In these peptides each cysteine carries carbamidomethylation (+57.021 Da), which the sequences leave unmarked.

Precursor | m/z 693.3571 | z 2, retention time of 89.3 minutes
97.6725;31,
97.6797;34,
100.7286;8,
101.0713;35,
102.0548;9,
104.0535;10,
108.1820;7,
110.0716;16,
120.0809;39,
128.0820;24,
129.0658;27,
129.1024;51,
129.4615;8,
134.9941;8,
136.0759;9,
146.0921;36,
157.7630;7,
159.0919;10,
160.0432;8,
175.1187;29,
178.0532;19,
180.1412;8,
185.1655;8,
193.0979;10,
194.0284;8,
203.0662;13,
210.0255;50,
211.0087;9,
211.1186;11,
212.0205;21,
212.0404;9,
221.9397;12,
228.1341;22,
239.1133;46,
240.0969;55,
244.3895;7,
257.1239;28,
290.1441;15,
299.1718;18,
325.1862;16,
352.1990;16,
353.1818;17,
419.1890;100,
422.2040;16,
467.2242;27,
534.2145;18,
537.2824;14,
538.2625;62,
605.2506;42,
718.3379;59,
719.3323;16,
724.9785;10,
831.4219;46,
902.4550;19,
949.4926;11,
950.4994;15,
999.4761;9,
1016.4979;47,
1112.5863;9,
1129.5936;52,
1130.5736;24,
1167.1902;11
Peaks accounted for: y2 (290.1441) | y3 (419.1890) | y4 (534.2145) | y5 (605.2506) | y6 (718.3379) | y7 (831.4219) | y8 (902.4550) | y9 (1016.4979) | y10 (1129.5936) | b2 (257.1239) | y9-NH3 (999.4761) | b2-H2O (239.1133) | b2-NH3 (240.0969) | b3-H2O (352.1990) | b3-NH3 (353.1818) | b4-NH3 (467.2242) | b5-H2O (537.2824) | b5-NH3 (538.2625) | b9-NH3 (950.4994) | a1 (101.0713) | int. LN (228.1341) | int. LNA (299.1718) | E immonium (102.0548)
Interpretation: QQLNALLADERD
Estimated confidence: 0.99
Competing matches: -
Mods: none
Chemical formula: C57H96N18O22
Error: +3.6 ppm
Share of listed intensity explained: 54%
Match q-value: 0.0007
Protein match: Ribosomal protein S8 (LtaPh_1808100, A0A640KDX6)
Location: 73-84
Precursor neutral mass: 1384.700 Da
Specificity: one end was not made by the enzyme

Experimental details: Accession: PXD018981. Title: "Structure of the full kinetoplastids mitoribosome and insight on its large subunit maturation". Species listed for the study: Leishmania tarentolae and Trypanosoma cruzi cruzi. Peptides were generated by digestion with trypsin. The instrument in this experiment was Q Exactive; ions were fragmented by HCD.